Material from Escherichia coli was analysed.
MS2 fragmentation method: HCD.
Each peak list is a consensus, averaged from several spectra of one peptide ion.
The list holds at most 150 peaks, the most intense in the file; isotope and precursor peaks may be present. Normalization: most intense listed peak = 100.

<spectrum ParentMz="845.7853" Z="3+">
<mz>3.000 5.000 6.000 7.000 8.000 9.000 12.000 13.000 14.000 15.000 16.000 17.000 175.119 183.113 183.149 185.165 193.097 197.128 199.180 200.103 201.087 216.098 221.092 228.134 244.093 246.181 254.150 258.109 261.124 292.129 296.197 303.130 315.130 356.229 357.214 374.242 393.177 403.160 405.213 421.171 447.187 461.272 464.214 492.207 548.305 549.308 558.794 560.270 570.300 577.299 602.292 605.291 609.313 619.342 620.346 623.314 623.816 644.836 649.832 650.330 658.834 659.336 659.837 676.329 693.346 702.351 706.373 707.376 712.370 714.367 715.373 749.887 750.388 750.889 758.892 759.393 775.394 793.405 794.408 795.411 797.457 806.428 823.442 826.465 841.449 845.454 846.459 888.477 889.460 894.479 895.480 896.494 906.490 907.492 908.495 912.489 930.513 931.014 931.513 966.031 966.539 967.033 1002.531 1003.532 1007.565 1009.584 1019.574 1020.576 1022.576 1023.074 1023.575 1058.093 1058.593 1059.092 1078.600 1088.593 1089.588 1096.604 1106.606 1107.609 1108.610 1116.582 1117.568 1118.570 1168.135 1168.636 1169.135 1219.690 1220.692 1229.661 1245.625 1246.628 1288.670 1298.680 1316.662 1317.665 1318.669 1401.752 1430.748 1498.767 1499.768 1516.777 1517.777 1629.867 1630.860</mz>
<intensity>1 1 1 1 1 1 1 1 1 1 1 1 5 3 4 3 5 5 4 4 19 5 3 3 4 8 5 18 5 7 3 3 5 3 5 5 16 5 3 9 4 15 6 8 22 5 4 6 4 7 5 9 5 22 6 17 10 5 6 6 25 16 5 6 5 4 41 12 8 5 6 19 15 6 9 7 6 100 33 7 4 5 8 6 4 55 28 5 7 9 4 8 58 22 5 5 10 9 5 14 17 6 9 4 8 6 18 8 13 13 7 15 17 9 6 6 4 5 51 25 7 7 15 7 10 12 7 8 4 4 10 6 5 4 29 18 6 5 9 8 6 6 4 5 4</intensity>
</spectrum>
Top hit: AEGYALAGRLDQAISLLSSASSQVK - 99%
Mods: none; Molecular formula: C109H183N31O38; Monoisotopic mass: 2534.3340 Da; Matched intensity: 80%; Bond coverage: 21 of 24; Source protein: Beta-barrel assembly-enhancing protease (bepA, P66948)
Fragment ions:
  193.097 int GY-CO
  200.103 int QA
  201.087 b2
  216.098 int SQ
  221.092 int GY
  228.134 int QV
  244.093 int DQ
  246.181 y2
  258.109 b3
  292.129 int GYA
  303.130 int SSQ
  315.130 int DQA
  356.229 y3-H2O
  357.214 y3-NH3
  374.242 y3
  393.177 a4
  403.160 b4-H2O
  405.213 int GYAL
  421.171 b4
  461.272 y4
  464.214 a5
  492.207 b5
  548.305 y5
  549.308 y5 M+1
  577.299 a6
  605.291 b6
  619.342 y6
  620.346 y6 M+1
  623.314 b12^2
  623.816 b12^2 M+1
  649.832 b13-H2O^2
  650.330 b13-H2O^2 M+1
  658.834 b13^2
  659.336 b13^2 M+1
  659.837 b13^2 M+2
  676.329 b7
  706.373 y7
  707.376 y7 M+1
  715.373 b14^2
  749.887 b15-H2O^2
  750.388 b15-H2O^2 M+1
  750.889 b15-H2O^2 M+2
  758.892 b15^2
  759.393 b15^2 M+1
  775.394 y8-H2O
  793.405 y8
  794.408 y8 M+1
  795.411 y8 M+2
  806.428 b16-H2O^2
  888.477 y9-H2O
  889.460 b9
  906.490 y9
  907.492 y9 M+1
  908.495 y9 M+2
  930.513 y18^2
  931.014 y18^2 M+1
  931.513 y18^2 M+2
  966.031 y19^2
  966.539 y19^2 M+1
  967.033 y19^2 M+2
  1002.531 b10
  1003.532 b10 M+1
  1019.574 y10
  1020.576 y10 M+1
  1022.576 y20^2
  1023.074 y20^2 M+1
  1023.575 y20^2 M+2
  1058.093 y21^2
  1058.593 y21^2 M+1
  1059.092 y21^2 M+2
  1088.593 y11-H2O
  1089.588 y11-H2O M+1
  1106.606 y11
  1107.609 y11 M+1
  1108.610 y11 M+2
  1117.568 b11
  1118.570 b11 M+1
  1168.135 y23^2
  1168.636 y23^2 M+1
  1169.135 y23^2 M+2
  1219.690 y12
  1220.692 y12 M+1
  1245.625 b12
  1246.628 b12 M+1
  1288.670 a13
  1316.662 b13
  1317.665 b13 M+1
  1318.669 b13 M+2
  1401.752 y14-NH3
  1498.767 b15-H2O
  1499.768 b15-H2O M+1
  1516.777 b15
  1517.777 b15 M+1
  1629.867 b16
  1630.860 b16 M+1